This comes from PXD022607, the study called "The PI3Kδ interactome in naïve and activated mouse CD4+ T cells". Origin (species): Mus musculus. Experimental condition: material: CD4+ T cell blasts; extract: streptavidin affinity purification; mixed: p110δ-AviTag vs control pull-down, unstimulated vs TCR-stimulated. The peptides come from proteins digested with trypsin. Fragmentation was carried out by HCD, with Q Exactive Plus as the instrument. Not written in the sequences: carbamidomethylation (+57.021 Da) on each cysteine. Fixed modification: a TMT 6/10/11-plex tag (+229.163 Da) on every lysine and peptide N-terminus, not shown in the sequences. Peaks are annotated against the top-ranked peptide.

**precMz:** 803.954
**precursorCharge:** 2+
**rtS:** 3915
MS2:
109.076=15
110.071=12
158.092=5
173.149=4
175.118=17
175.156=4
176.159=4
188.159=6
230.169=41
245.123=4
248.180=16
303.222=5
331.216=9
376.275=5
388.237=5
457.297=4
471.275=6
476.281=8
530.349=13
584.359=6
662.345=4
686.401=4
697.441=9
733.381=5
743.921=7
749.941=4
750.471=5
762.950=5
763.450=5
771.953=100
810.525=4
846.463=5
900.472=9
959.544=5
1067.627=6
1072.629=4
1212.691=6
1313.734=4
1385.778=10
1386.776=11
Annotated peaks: y1 +R 175.118, y4 +ITS 476.281, y6 +GE 662.345, y7 +A 733.381, y8 +L 846.463, y9 +L 959.544, y10 +I 1072.629, b1 +T 331.216, b2 +G 388.237, y1-NH3 158.092, y2-NH3 245.123, y9-H2O++ 471.275, y12-CH4SO 1212.691, b4-CH4SO 584.359, b5-CH4SO 697.441, b6-CH4SO 810.525, b9-CH4SO 1067.627, a1 303.222, parent-CH4SO++ 771.953, cleaved tag 230.169
Possible sequences: {"TGM(+15.99)ILLAGEITSR": "high"}
Chemical formula: C66[13C]4H124N17[15N]O22S; Bonds covered: 9 of 12; Protein: S-adenosylmethionine synthase isoform type-2 (Mat2a, Q3THS6); Location: 62-74; Species: Mus musculus; Residues the ladder does not order: G8-E9, I10-S12